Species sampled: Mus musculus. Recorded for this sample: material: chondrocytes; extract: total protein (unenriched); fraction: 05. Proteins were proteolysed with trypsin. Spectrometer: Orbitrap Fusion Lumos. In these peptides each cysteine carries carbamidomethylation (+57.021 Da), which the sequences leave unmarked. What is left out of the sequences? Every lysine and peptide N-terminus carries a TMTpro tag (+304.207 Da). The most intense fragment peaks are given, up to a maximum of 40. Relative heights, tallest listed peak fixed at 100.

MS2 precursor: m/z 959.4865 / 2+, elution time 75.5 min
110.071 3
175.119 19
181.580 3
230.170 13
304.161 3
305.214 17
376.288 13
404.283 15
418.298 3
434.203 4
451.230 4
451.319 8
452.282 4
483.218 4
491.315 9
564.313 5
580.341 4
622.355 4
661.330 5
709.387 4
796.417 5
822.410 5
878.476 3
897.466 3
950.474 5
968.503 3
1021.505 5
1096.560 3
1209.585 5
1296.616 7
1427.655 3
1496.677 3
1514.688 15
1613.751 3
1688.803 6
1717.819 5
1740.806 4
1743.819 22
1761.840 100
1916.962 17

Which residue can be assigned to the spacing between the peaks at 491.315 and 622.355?
The gap amounts to 131.040; the matching residue is methionine (M) at residue mass 131.040.

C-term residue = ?
R = arginine.

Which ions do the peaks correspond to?
175.119 is y1, 304.161 is y2, 451.230 is y3, 564.313 is y4, 822.410 is y7, 950.474 is y8, 1021.505 is y9, 1209.585 is y11, 1296.616 is y12, 1427.655 is y13, 1514.688 is y14, 404.283 is b1, 491.315 is b2, 622.355 is b3, 709.387 is b4, 796.417 is b5, 897.466 is b6, 968.503 is b7, 1096.560 is b8, 434.203 is y3-NH3, 661.330 is y5-NH3, 1496.677 is y14-H2O, 376.288 is a1, 305.214 is cleaved tag

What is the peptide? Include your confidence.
{"VSMSSTAQGSNIFER": "firm"}

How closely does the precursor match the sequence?
Taking 959.4866 as the calculated m/z, the error equals -0.1 ppm.